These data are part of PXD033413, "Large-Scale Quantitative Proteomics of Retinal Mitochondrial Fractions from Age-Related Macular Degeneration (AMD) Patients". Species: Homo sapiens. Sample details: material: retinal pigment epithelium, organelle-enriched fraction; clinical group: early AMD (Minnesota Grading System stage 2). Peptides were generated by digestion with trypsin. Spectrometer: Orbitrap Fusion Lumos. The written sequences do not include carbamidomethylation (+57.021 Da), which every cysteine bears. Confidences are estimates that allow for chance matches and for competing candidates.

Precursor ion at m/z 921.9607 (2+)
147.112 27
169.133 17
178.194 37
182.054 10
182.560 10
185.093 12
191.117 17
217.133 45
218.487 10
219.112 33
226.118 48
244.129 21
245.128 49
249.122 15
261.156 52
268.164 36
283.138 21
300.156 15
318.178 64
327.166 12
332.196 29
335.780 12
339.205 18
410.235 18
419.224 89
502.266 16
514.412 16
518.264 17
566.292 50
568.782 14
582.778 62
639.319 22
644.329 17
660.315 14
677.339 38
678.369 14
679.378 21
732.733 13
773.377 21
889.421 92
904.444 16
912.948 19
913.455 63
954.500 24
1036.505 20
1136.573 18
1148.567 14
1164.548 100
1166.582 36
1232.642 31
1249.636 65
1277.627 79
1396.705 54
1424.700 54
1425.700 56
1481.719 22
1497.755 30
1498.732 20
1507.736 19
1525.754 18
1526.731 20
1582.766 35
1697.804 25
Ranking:
- PFFERPDFQLFTGNK, 0.99
Molecular formula: C88H123N21O23 | Monoisotopic mass: 1841.9101 Da | From protein: ERO1-like protein alpha (ERO1A, Q96HE7) | Organism: Homo sapiens | Precursor neutral mass: 1841.907 Da
Marked peaks: 147.112: y1+ | 261.156: y2+ | 318.178: y3+ | 419.224: y4+ | 566.292: y5+ | 679.378: y6+ | 954.500: y8+ | 1166.582: y10+ | 245.128: b2+ | 677.339: b5+ | 889.421: b7+ | 1164.548: b9+ | 582.778: b9++ | 1277.627: b10+ | 639.319: b10++ | 1424.700: b11+ | 1525.754: b12+ | 1582.766: b13+ | 244.129: y2-NH3+ | 1148.567: y10-H2O+ | 660.315: b5-NH3+ | 1507.736: b12-H2O+ | 217.133: a2+ | 1249.636: a10+ | 1396.705: a11+ | 1497.755: a12+ | 912.948: parent-H2O++ | 913.455: parent-NH3++ | 249.122: int(FT) | 1425.700: b11+ isotope